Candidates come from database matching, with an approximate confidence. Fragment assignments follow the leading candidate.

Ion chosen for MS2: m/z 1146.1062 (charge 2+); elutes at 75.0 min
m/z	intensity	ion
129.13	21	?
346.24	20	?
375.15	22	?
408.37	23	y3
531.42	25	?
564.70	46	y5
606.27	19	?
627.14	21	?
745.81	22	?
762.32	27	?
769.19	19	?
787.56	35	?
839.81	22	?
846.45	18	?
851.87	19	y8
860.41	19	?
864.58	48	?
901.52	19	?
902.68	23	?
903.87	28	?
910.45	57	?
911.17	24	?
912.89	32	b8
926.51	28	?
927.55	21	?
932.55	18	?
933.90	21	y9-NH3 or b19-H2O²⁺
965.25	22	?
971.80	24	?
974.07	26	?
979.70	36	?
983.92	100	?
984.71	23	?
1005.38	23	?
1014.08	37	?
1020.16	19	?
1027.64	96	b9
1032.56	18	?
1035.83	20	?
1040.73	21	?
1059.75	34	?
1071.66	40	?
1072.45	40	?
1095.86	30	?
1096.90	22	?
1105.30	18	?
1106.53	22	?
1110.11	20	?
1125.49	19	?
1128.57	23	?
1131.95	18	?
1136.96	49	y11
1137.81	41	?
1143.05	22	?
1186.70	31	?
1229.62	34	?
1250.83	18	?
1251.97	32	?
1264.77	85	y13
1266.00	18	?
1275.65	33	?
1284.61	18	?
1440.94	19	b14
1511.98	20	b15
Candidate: VLFEGRPLDGASVVATDGVNFK
Probability: 90%
Mods: none
Molecular formula: C103H163N27O32
Theoretical neutral mass: 2290.1957 Da
Error: +0.9 ppm
Explained intensity: 22%
Bonds covered: 7 of 21
Measured neutral mass: 2290.198 Da
Order not fixed by the main ion series: V1-L8, G10-A11, S12-V14, T16-D17, G18-V19, N20-K22

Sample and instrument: Sample species: Methylorubrum extorquens PA1. Experimental condition: strain: PA1; material: bacterial cells. Protein digestion was performed with trypsin. Peptides were fragmented with HCD and the spectra were recorded on Orbitrap Fusion. MS2 resolution: low (0.5 m/z tolerance).